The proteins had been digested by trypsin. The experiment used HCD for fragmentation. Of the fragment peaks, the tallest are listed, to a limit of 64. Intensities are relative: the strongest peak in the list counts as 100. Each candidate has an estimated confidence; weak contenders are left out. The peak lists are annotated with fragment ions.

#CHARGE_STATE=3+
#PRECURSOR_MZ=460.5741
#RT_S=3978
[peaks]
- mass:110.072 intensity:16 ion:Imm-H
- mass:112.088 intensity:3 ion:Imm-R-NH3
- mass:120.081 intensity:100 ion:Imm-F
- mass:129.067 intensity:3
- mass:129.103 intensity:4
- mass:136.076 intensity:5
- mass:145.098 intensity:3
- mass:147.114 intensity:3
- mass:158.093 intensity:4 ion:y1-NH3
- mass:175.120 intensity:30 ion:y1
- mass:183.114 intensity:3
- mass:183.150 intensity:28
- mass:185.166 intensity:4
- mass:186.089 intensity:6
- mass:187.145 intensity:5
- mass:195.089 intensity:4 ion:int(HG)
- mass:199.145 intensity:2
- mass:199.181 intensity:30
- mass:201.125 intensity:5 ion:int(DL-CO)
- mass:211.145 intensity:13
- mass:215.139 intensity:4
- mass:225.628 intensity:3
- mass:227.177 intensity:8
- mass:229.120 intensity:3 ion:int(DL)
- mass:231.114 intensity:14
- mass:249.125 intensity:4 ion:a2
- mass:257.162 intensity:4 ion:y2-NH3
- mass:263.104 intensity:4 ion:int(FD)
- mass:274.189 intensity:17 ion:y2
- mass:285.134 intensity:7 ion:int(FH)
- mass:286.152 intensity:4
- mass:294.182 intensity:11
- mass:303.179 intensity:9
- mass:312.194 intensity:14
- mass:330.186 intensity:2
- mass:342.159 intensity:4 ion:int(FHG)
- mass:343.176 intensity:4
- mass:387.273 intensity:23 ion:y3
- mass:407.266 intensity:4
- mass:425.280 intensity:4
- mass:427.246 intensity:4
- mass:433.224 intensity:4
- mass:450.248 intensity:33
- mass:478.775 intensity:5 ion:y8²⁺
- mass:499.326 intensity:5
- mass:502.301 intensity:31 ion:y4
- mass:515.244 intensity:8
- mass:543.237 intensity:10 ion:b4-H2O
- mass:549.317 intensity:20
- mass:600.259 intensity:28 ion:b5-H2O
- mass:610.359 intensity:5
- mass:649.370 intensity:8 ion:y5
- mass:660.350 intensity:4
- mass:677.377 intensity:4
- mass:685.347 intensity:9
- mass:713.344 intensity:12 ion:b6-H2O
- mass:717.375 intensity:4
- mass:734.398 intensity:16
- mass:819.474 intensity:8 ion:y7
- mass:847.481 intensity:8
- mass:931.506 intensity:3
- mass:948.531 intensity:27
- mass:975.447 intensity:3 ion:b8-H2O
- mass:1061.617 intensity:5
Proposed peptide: EFFHGLFDLVR, 99%
Elemental formula: C67H94N16O16
Precursor mass error: -2.1 ppm
Cleavages seen: 7 of 10
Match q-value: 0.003
Precursor neutral mass: 1378.700 Da